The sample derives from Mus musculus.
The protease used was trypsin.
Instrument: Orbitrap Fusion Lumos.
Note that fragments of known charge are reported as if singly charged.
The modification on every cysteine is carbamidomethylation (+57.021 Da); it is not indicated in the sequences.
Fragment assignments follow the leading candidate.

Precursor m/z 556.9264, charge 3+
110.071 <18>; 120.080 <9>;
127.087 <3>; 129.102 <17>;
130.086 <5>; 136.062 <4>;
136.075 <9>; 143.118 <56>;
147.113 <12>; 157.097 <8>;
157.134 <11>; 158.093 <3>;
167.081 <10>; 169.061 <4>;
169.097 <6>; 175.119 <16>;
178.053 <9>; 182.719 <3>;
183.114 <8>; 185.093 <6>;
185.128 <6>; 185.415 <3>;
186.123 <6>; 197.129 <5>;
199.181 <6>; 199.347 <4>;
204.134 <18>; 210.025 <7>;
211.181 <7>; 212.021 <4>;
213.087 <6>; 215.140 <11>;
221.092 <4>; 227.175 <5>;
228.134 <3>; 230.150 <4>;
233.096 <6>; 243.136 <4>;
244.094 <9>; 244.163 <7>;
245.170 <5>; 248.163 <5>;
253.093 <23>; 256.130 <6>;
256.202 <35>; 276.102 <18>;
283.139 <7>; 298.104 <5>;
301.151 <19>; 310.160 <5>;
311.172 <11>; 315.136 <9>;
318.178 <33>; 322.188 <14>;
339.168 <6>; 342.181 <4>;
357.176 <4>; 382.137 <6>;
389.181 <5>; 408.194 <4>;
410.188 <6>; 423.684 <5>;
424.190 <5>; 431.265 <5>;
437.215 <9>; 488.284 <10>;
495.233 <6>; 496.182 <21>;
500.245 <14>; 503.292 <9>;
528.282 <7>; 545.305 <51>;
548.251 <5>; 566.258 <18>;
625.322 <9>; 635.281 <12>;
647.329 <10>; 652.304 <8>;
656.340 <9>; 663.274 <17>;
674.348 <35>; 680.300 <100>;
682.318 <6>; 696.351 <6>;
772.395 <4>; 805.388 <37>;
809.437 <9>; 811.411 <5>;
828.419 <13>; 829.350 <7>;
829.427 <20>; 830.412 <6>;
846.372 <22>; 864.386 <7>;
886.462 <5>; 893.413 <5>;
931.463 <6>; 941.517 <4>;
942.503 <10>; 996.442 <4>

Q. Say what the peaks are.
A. 147.113 is y1+ +K, 204.134 is y2+ +G, 318.178 is y3+ +N, 431.265 is y4+ +I, 488.284 is y5+ +G, 545.305 is y6+ +G, 674.348 is y7+ +E, 805.388 is y8+ +M, 185.128 is b2+ +AI, 322.188 is b3+ +H, 437.215 is b4+ +D, 566.258 is b5+ +E, 680.300 is b6+ +N, 389.181 is b7++ +P, 864.386 is b8+ +S, 129.102 is y1-H2O+, 130.086 is y1-NH3+, 186.123 is y2-H2O+, 301.151 is y3-NH3+, 528.282 is y6-NH3+, 656.340 is y7-H2O+, 548.251 is b5-H2O+, 663.274 is b6-NH3+, 846.372 is b8-H2O+, 157.134 is a2+, 652.304 is a6+, 157.097 is internal-PS-CO, 167.081 is internal-PS-H2O, 185.093 is internal-PS, 228.134 is internal-IN, 244.094 is internal-EN, 253.093 is internal-HD, 357.176 is internal-EGGI, 382.137 is internal-HDE, 496.182 is internal-HDEN, 110.071 is imm. H

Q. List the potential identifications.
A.
1) AIHDENPSMEGGINGK - very high